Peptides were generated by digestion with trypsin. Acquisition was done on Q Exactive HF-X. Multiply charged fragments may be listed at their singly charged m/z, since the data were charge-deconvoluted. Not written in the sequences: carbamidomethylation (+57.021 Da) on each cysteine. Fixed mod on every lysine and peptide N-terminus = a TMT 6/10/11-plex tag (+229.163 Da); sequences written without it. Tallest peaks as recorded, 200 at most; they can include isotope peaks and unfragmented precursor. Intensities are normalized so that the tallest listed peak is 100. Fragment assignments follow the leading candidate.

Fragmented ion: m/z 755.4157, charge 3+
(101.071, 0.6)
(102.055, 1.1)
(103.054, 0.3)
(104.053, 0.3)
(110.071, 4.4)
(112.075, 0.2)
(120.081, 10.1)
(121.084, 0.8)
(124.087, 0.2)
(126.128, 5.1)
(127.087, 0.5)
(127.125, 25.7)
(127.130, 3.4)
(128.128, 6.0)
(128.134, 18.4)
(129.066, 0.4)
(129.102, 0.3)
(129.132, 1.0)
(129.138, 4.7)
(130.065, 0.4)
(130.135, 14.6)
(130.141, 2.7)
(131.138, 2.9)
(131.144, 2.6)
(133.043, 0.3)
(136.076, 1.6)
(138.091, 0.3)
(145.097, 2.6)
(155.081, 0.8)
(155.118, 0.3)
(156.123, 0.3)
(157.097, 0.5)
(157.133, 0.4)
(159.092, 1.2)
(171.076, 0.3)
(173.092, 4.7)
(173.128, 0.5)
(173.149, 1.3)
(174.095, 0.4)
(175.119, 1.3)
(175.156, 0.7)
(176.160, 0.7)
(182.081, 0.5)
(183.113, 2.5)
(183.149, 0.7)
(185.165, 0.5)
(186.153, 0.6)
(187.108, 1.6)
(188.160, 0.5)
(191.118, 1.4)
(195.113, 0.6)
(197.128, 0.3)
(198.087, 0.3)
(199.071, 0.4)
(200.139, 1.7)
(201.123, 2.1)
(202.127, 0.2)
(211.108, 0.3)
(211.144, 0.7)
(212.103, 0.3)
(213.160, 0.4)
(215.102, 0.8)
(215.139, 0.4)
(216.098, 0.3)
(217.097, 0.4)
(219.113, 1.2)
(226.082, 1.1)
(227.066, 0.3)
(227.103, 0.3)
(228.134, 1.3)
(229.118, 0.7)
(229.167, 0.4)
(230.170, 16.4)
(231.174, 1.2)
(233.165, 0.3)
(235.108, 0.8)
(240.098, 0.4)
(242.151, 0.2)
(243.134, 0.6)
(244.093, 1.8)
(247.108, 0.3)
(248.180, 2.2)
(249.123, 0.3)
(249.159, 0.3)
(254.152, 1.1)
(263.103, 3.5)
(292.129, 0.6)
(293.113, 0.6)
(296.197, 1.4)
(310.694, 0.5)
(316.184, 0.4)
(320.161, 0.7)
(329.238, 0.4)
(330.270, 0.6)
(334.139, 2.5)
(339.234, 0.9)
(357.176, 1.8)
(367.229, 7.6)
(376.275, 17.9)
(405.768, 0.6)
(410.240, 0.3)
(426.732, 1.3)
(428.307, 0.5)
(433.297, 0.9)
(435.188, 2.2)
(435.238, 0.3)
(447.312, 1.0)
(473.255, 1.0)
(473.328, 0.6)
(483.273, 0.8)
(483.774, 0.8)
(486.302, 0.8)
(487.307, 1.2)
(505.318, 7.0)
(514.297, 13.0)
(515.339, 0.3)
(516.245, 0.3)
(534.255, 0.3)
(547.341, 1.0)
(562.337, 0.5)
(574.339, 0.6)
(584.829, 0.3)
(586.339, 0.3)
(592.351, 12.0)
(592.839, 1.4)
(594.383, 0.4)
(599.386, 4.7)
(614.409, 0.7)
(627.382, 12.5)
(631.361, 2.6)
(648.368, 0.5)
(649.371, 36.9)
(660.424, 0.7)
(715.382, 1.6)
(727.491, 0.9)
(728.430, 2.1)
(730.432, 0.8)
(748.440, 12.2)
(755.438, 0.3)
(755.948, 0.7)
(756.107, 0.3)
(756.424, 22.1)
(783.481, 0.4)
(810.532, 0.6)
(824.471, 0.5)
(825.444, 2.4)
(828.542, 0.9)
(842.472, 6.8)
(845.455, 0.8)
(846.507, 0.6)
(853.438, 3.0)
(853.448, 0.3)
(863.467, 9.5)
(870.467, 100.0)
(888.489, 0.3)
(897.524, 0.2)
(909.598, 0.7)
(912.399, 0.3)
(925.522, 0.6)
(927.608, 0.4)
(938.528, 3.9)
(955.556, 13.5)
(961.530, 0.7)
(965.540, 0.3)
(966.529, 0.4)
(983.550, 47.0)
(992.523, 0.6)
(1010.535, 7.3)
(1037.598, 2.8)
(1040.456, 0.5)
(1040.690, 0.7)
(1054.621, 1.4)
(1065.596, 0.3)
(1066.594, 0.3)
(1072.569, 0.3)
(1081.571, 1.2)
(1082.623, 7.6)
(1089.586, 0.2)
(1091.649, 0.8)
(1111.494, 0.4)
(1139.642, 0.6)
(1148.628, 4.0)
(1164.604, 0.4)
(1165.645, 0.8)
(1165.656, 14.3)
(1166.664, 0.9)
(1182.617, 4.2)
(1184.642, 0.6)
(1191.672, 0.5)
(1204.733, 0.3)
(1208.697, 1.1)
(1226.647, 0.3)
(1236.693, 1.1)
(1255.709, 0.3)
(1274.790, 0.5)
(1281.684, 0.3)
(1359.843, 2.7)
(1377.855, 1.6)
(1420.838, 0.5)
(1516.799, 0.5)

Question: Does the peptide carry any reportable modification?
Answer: No, none to report.

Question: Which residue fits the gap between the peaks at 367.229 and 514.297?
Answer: Peak-to-peak difference 147.068; matches phenylalanine (F), residue mass 147.068.

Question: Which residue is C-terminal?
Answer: Lysine [K].

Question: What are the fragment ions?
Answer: 376.275 -> y1; 505.318 -> y2; 592.351 -> y3; 649.371 -> y4; 748.440 -> y5; 863.467 -> y6; 1010.535 -> y7; 1081.571 -> y8; 1182.617 -> y9; 1281.684 -> y10; 367.229 -> b1; 514.297 -> b2; 627.382 -> b3; 870.467 -> b5; 983.550 -> b6; 1082.623 -> b7; 1516.799 -> b11; 487.307 -> y2-H2O; 574.339 -> y3-H2O; 631.361 -> y4-H2O; 316.184 -> y4-H2O^2+; 730.432 -> y5-H2O; 845.455 -> y6-H2O; 992.523 -> y7-H2O; 1164.604 -> y9-H2O; 853.438 -> b5-NH3; 426.732 -> b5-H2O^2+; 965.540 -> b6-H2O; 966.529 -> b6-NH3; 483.273 -> b6-H2O^2+; 1065.596 -> b7-NH3; 1165.656 -> b8-H2O; 1236.693 -> b9-H2O; 339.234 -> a1; 486.302 -> a2; 599.386 -> a3; 842.472 -> a5; 955.556 -> a6; 1054.621 -> a7; 129.102 -> VG-CO internal; 145.097 -> TA-CO internal; 155.081 -> TA-H2O internal; 157.097 -> VG internal; 173.092 -> TA internal; 173.128 -> VT-CO internal; 183.113 -> VT-H2O internal; 185.165 -> LV-CO internal; 187.108 -> DV-CO internal; 191.118 -> AF-CO internal; 200.139 -> NL-CO internal; 201.123 -> VT internal; 213.160 -> LV internal; 215.102 -> DV internal; 215.139 -> LE-CO internal; 216.098 -> EN-CO internal; 219.113 -> AF internal; 226.082 -> EN-H2O internal; 228.134 -> NL internal; 235.108 -> FD-CO internal; 243.134 -> LE internal; 244.093 -> EN internal; 263.103 -> FD internal; 320.161 -> TAF internal; 334.139 -> AFD internal; 357.176 -> LEN internal; 435.188 -> TAFD internal; 102.055 -> immonium E; 110.071 -> immonium H; 120.081 -> immonium F; 230.170 -> whole tag; 126.128 -> reporter ion; 127.125 -> reporter ion; 127.130 -> reporter ion; 128.128 -> reporter ion; 128.134 -> reporter ion; 129.132 -> reporter ion; 129.138 -> reporter ion; 130.135 -> reporter ion; 130.141 -> reporter ion; 131.138 -> reporter ion; 131.144 -> reporter ion; 121.084 -> immonium F 13C; 174.095 -> TA internal 13C; 202.127 -> VT internal 13C; 231.174 -> whole tag 13C; 483.774 -> b6-H2O^2+ 13C; 1066.594 -> b7-NH3 13C; 1166.664 -> b8-H2O 13C

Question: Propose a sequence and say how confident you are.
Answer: HFLENLVTAFDVGSEK - 99%

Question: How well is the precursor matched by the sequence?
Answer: Since the calculated m/z is 755.4158, the error works out to -0.1 ppm.

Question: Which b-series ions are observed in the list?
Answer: b1, b2, b3, b5, b6, b7 and b11.